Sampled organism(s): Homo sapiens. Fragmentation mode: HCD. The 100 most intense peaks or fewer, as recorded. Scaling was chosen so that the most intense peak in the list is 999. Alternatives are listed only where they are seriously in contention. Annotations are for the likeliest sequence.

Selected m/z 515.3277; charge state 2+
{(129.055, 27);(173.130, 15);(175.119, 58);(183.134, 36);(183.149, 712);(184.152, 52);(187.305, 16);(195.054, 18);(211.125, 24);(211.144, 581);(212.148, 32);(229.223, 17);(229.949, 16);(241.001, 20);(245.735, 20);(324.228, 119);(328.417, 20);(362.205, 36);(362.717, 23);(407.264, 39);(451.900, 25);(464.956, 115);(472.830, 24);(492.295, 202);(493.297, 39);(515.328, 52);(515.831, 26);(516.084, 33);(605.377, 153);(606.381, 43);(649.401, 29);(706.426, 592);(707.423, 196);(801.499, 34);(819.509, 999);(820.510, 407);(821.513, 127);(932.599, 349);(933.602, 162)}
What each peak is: y1 +R = 175.119; y4 +FVA = 492.295; y5 +L = 605.377; y6 +T = 706.426; y7 +L = 819.509; y8 +L = 932.599; b2 +PL = 211.144; b3 +L = 324.228; y7-H2O = 801.499; b4-H2O = 407.264; a2 = 183.149; prec(2+) = 515.328; TLF internal = 362.205; a2 isotope = 184.152; b2 isotope = 212.148; y4 isotope = 493.297; prec(2+) isotope = 515.831; y5 isotope = 606.381; y6 isotope = 707.423; y7 isotope = 820.510; y7 2nd isotope = 821.513; y8 isotope = 933.602
Putative peptide: PLLTLFVAR (confident, 99%)
Molecular formula: C50H84N12O11
Bond coverage: 6 of 8
Species: Homo sapiens
Neutral mass: 1028.641 Da
Residues whose order the peaks leave open: F6-A8